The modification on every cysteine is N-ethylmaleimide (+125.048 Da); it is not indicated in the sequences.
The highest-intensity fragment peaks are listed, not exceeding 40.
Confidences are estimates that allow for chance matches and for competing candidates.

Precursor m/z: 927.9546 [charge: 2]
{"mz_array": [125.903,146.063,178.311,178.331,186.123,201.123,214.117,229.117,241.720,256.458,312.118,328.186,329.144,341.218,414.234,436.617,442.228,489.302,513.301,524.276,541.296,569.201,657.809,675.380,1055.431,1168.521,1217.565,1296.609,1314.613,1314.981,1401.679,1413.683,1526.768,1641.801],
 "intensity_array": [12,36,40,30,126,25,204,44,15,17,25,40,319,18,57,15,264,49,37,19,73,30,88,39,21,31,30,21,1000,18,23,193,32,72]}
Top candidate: NVDIVPCNEAWTQLK
How sure: firm, 99%
PTMs: only the fixed ones
Formula: C82H127N21O26S
Monoisotopic mass: 1853.8982 Da
Precursor error: -1.9 ppm
Intensity explained: 91%
Backbone bonds with an ion: 7 of 14
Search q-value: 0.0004
From protein: BZIP domain-containing protein (FGENESH: predicted gene_5.307, A0A0K3CI61)
Taxon: Rhodotorula toruloides
Residues whose order the peaks leave open: N1-V2, C7-A10, T12-K15
Peak assignments: 186.123 = a(2), 201.123 = internal DI-CO, 214.117 = b(2), 229.117 = internal DI, 312.118 = b(3)-NH3, 328.186 = internal VDI, 329.144 = b(3), 414.234 = a(4), 442.228 = b(4), 489.302 = y(4), 513.301 = a(5), 524.276 = b(5)-NH3, 541.296 = b(5), 569.201 = internal PCNE, 657.809 = y(10)^2, 675.380 = y(5), 1217.565 = y(9), 1296.609 = y(10)-H2O, 1314.613 = y(10), 1413.683 = y(11), 1526.768 = y(12), 1641.801 = y(13)

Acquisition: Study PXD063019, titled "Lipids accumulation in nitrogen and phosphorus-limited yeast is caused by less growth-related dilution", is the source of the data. Organisms in this study: Yarrowia lipolytica and Rhodotorula toruloides. The sample: strain: IFO0880; material: cells; method: label-free data-dependent acquisition, Orbitrap Fusion Lumos. The peptides come from proteins digested with trypsin. Fragmentation = HCD.